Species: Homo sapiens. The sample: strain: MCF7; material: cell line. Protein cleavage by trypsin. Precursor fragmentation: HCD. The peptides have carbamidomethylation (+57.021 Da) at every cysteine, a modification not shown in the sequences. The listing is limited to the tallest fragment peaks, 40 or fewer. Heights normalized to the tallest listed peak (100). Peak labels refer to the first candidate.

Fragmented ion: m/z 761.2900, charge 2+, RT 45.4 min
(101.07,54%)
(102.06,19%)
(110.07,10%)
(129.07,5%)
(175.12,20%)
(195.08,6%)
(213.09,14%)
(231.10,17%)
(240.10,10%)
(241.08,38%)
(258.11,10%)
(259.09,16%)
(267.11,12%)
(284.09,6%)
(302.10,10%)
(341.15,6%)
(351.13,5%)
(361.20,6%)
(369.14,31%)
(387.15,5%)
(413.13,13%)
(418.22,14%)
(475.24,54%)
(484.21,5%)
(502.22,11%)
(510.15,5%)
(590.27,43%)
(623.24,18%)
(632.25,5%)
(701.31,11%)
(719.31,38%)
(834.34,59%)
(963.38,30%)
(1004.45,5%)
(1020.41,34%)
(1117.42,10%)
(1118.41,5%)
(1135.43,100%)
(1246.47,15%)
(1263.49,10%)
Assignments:
| m/z | ion |
|---|---|
| 175.12 | y1 |
| 361.20 | y2 |
| 418.22 | y3 |
| 475.24 | y4 |
| 590.27 | y5 |
| 719.31 | y6 |
| 834.34 | y7 |
| 963.38 | y8 |
| 1020.41 | y9 |
| 1135.43 | y10 |
| 1263.49 | y11 |
| 632.25 | y11 2+ |
| 259.09 | b2 |
| 387.15 | b3 |
| 701.31 | y6-H2O |
| 1117.42 | y10-H2O |
| 1118.41 | y10-NH3 |
| 1246.47 | y11-NH3 |
| 623.24 | y11-H2O 2+ |
| 241.08 | b2-H2O |
| 369.14 | b3-H2O |
| 102.06 | a1 |
| 231.10 | a2 |
| 240.10 | EQ-H2O internal |
| 258.11 | EQ internal |
| 284.09 | N[Deamidated]GE-H2O internal |
| 302.10 | N[Deamidated]GE internal |
| 101.07 | Q immonium |
Candidate peptides:
* EEQN[Deamidated]GEDEDGGWR: near certain, 99%
PTMs: deamidation on N4 | Monoisotopic mass: 1520.5652 Da | Precursor error: +0.2 ppm | Bond coverage: 11 of 12